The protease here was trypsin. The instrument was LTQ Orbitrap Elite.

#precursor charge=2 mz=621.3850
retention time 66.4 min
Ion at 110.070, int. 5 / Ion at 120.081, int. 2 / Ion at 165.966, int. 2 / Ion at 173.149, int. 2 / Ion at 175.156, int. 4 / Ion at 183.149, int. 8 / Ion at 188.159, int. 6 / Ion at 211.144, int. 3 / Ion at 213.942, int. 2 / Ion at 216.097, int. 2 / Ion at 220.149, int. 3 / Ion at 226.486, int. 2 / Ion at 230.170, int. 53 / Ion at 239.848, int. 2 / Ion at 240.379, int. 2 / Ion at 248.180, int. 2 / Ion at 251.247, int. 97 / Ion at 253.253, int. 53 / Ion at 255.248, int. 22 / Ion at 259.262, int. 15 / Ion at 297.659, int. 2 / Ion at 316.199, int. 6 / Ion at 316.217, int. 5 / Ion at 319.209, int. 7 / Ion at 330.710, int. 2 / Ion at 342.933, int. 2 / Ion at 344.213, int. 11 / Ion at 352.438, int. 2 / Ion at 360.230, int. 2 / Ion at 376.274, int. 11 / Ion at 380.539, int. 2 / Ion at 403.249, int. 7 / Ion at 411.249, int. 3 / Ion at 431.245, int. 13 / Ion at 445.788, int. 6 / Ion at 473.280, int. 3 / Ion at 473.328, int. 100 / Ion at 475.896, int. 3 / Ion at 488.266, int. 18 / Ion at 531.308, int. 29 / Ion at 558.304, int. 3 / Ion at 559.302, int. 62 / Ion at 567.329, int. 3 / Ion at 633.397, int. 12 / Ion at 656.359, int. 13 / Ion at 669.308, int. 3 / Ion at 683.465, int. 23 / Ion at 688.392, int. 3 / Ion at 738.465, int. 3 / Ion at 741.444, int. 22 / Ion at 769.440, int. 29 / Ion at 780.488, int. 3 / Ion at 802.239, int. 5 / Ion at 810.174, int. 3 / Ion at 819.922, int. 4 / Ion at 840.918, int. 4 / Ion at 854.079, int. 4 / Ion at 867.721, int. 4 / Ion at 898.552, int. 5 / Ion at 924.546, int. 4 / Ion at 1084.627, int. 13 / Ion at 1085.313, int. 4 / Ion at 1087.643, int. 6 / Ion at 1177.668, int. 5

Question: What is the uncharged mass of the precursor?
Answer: 1240.755 Da, found by subtracting 1.00728 from the m/z and multiplying the difference by 2.

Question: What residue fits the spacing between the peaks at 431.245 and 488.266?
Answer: The gap is 57.021, which matches glycine (G), residue mass 57.021.

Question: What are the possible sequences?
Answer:
1. [TMT6plex]-NSGAPIPK[TMT6plex], 0.99

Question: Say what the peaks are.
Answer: 216.097 int. SGA, 230.170 intact tag, 316.217 a1, 344.213 b1, 376.274 y1, 403.249 a2, 431.245 b2, 473.328 y2, 488.266 b3, 531.308 a4, 559.302 b4, 656.359 b5, 683.465 y4, 741.444 a6, 769.440 b6, 898.552 y7

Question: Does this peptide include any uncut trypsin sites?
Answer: Missed sites: 0.